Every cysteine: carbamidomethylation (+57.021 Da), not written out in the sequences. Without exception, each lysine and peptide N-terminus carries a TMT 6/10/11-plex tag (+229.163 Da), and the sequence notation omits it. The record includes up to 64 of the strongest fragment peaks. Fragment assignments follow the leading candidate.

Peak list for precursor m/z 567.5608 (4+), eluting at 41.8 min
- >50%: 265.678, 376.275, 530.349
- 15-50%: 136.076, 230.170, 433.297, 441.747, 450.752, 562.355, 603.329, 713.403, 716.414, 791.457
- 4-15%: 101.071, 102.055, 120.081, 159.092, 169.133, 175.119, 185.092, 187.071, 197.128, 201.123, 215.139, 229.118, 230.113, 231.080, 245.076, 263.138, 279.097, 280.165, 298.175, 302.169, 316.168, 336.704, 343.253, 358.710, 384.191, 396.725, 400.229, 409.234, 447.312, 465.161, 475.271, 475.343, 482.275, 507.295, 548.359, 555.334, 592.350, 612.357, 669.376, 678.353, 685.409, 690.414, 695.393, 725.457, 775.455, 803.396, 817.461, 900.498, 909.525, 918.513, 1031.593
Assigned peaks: y1 +K (376.275) | y2 +G (433.297) | y3 +P (530.349) | y3++ (265.678) | b3 +SSA (475.271) | b4 +Q (603.329) | b5 +I (716.414) | b6 +T (817.461) | b7 +T (918.513) | b8 +L (1031.593) | b7-H2O (900.498) | int. DA (187.071) | int. IT-H2O (197.128) | int. IT (215.139) | int. DE (245.076) | int. YD (279.097) | int. YDAD (465.161) | immonium Q (101.071) | immonium E (102.055) | immonium Y (136.076) | whole tag (230.170)
Matches:
1) SSAQITTLYDADELPGK (confidence 99%)
Formula: C94[13C]8H165N21[15N]2O34
Monoisotopic mass: 2266.2098 Da
Mass error: +1.9 ppm
Intensity explained: 52%
Observed mass: 2266.214 Da

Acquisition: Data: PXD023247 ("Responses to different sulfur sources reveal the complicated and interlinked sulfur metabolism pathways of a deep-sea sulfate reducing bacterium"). Sample from Oceanidesulfovibrio marinus. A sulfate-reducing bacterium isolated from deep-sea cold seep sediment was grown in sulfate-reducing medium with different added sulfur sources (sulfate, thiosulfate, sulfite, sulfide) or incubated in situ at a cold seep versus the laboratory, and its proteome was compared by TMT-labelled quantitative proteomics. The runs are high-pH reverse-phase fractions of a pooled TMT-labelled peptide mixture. The sample: run type: fraction series; strain: CS1; material: cells. Protein digestion was performed with trypsin. Note that the data were acquired on Q Exactive Plus with HCD fragmentation.